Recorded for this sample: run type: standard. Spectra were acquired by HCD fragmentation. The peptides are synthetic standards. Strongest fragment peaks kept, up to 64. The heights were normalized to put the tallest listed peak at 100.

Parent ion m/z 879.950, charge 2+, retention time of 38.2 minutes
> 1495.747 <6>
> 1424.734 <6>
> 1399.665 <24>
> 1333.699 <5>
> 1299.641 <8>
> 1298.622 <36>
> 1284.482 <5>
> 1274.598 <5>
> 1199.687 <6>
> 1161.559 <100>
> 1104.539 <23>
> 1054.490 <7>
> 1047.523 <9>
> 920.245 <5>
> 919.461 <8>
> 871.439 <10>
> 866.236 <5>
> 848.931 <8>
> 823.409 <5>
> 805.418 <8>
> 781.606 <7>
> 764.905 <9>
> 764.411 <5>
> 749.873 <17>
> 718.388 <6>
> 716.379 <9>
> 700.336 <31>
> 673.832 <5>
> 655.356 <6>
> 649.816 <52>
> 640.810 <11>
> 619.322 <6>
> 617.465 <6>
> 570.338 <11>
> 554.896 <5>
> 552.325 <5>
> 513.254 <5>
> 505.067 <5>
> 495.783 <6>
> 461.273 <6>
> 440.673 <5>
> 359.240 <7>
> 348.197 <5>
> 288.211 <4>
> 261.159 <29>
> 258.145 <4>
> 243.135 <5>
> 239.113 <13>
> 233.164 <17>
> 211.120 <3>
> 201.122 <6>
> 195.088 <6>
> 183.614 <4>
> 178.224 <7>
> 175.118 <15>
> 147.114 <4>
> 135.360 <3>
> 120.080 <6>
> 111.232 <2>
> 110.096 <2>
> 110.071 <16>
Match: LFVTHGGQNSVMEAIR - 99%
Molecular formula: C76H123N23O23S | Calculated mass: 1757.8883 Da | Backbone bonds with an ion: 13 of 15
Ion assignments: y(11) = 1161.559, y(12)++ = 649.816, y(12) = 1298.622, y(13)++ = 700.336, b(2) = 261.159, y(13) = 1399.665, y(10) = 1104.539, y(14)++ = 749.873, a(2) = 233.164, imm(H) = 110.071, y(1) = 175.118, internal TH = 239.113, y(12)-H2O++ = 640.810, parent-NH3++ = 871.439, y(9) = 1047.523, y(8) = 919.461, y(7) = 805.418, y(3) = 359.240, y(5) = 619.322, b(6) = 655.356, y(6) = 718.388, internal VT = 201.122, internal HG = 195.088, b(4) = 461.273, imm(F) = 120.080, y(15)++ = 823.409, internal TH-CO = 211.120